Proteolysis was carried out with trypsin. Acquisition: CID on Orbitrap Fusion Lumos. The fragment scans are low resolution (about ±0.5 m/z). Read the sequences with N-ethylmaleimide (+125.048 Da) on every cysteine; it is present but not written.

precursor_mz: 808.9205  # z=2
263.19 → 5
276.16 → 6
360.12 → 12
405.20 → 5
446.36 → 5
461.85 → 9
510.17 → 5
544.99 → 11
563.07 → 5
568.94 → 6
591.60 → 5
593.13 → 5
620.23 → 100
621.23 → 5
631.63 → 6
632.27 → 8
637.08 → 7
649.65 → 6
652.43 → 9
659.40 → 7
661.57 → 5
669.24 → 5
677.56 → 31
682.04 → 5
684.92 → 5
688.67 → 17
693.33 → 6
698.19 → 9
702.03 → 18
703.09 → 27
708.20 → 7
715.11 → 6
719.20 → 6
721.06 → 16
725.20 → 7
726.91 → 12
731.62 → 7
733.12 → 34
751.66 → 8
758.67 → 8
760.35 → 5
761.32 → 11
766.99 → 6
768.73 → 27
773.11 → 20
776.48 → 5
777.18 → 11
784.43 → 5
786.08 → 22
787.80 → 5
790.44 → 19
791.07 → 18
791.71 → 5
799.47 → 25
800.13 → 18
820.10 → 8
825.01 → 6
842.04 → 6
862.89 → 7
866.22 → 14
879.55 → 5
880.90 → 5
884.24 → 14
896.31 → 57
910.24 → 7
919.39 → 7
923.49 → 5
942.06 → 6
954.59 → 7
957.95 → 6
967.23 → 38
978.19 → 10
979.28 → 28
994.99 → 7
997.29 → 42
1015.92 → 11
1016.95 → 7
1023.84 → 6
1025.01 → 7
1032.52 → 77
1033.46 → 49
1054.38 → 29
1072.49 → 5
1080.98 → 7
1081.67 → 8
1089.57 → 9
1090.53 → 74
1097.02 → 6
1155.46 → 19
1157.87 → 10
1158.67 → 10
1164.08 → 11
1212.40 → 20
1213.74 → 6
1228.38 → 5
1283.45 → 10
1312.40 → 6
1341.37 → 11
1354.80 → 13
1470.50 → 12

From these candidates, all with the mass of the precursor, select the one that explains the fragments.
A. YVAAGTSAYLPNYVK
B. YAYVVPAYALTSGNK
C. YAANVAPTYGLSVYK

A, namely YVAAGTSAYLPNYVK. Matched b and y fragment ions: 19 for A, 5 for B and 2 for C.

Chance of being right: 0.99
Fragment ions:
544.99 b(6)-H2O
563.07 b(6)
620.23 y(5)
621.23 y(5)+i
677.56 y(13)(2+)
703.09 b(8)-H2O
721.06 b(8)
733.12 y(6)
866.22 b(9)-H2O
884.24 b(9)
896.31 y(7)
967.23 y(8)
979.28 b(10)-H2O
997.29 b(10)
1054.38 y(9)
1155.46 y(10)
1212.40 y(11)
1283.45 y(12)
1470.50 b(14)